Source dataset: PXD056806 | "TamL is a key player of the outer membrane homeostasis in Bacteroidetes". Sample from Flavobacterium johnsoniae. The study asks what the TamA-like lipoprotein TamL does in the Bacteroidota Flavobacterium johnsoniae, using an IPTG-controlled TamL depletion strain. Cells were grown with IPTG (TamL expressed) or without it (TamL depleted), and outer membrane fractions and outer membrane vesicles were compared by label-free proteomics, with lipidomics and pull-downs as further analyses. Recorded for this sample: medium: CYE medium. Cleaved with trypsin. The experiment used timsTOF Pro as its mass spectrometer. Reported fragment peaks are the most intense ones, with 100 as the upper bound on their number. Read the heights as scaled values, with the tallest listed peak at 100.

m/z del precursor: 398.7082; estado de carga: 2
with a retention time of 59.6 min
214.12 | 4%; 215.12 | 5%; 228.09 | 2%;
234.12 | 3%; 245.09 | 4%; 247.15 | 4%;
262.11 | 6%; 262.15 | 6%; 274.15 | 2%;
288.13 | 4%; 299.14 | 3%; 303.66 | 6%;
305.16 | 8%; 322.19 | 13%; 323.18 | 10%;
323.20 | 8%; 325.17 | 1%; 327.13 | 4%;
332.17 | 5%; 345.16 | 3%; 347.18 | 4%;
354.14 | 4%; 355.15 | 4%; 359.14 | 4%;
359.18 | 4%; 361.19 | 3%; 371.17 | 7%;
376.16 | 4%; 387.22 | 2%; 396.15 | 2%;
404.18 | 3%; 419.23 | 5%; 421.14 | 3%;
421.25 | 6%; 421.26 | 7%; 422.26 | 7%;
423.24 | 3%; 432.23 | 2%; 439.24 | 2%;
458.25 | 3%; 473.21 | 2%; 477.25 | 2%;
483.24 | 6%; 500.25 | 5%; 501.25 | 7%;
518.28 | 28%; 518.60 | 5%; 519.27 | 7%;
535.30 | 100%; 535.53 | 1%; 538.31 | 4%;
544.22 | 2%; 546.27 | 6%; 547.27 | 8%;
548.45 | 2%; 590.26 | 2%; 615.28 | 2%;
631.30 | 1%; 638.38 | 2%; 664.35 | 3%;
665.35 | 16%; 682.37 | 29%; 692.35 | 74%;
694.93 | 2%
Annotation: 234.12 is a(3), 305.16 is y(2)-NH3, 322.19 is y(2), 359.14 is b(4)-NH3, 376.16 is b(4), 421.26 is y(3), 518.28 is y(4)-NH3, 535.30 is y(4), 682.37 is y(5)
Leading candidate: GGFNVRF
Assignment confidence: fairly confident, 95%
Formula: C37H53N11O9 | Precursor mass error: -1.2 ppm | Share of listed intensity explained: 40% | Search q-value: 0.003 | Protein match: Sensory/regulatory protein RpfC (Fjoh_3925, A5FCZ0) | Measured neutral mass: 795.402 Da